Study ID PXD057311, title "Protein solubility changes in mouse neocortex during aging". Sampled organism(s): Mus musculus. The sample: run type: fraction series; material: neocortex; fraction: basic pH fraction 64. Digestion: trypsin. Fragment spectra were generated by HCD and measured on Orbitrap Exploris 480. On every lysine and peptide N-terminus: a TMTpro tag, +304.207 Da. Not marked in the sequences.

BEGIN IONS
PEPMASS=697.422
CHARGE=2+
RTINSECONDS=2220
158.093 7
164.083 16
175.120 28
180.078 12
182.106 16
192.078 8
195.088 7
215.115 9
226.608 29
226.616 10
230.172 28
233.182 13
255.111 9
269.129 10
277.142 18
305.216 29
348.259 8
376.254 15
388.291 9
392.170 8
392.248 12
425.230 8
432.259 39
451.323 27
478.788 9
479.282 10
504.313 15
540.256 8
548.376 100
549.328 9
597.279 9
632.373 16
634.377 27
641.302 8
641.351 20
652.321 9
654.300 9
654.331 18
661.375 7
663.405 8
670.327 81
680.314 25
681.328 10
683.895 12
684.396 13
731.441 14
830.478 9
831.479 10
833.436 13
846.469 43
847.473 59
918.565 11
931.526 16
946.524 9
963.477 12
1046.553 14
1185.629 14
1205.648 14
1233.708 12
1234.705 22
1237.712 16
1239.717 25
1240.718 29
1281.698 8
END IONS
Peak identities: 451.323: y1 | 548.376: y2 | 663.405: y3 | 376.254: b1 | 504.313: b3 | 632.373: b4 | 731.441: b5 | 846.469: b6 | 348.259: a1 | 305.216: cleaved tag
Candidates, best first:
#1 AGAQVDPK | 99%
Mods: only the fixed ones; Chemical formula: C49[13C]14H106N12[15N]4O18; From protein: Histone-lysine N-methyltransferase EHMT1 (Ehmt1, Q5DW34); Position in protein: 826-833; Observed mass: 1392.829 Da